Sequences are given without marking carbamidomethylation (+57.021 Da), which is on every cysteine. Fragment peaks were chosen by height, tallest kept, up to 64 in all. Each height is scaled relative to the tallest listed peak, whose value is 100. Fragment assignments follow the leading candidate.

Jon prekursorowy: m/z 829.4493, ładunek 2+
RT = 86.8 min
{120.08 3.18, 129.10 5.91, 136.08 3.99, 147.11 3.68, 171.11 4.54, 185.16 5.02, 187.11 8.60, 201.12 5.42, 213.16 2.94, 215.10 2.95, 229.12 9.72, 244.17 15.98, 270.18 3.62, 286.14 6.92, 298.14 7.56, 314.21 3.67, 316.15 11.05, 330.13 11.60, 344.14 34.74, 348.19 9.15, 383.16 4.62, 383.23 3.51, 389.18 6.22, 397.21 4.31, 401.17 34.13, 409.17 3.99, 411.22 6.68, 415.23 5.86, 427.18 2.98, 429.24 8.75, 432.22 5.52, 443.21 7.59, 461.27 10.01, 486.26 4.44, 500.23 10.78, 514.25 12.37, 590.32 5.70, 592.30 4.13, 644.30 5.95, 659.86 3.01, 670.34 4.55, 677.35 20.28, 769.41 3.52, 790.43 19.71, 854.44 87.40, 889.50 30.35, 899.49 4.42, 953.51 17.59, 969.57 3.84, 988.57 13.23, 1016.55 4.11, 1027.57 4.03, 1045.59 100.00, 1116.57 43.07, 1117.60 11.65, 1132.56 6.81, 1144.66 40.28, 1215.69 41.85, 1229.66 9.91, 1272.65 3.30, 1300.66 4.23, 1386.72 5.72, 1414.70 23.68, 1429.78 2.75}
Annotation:
y1 147.11
y4 348.19
y5 461.27
y6 590.32
y7 677.35
y8 790.43
y9 889.50
y10 988.57
y11 1045.59
y12 1144.66
y13 1215.69
y15 1429.78
b2 229.12
b3 344.14
b4 443.21
b5 514.25
b7 670.34
b8 769.41
y1-H2O 129.10
y11-H2O 1027.57
a2 201.12
a3 316.15
a5 486.26
internal VA 171.11
internal VL-CO 185.16
internal DV-CO 187.11
internal VL 213.16
internal DV 215.10
internal VAV 270.18
internal DVA 286.14
internal DDV 330.13
internal DDVA 401.17
internal VLSE 429.24
Leading candidate: IDDVAVGVVLSELGGSK (probable)
PTMs: none
Chemical formula: C72H124N18O26
Theoretical neutral mass: 1656.8934 Da
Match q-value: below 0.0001
Source protein: acetyl-CoA C-acyltransferase (SMACR_03278, A0A8S9A3N4)
Location: 65-81
Measured neutral mass: 1656.884 Da

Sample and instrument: This sample is of Sordaria macrospora origin. Sample conditions: strain: R19027 (wild type); genotype: wild type; genome: PRJNA391581; material: mycelium; time: 7 days; medium: BMM liquid medium; method: trypsin digestion, pH 8. Enzyme used for proteolysis: trypsin.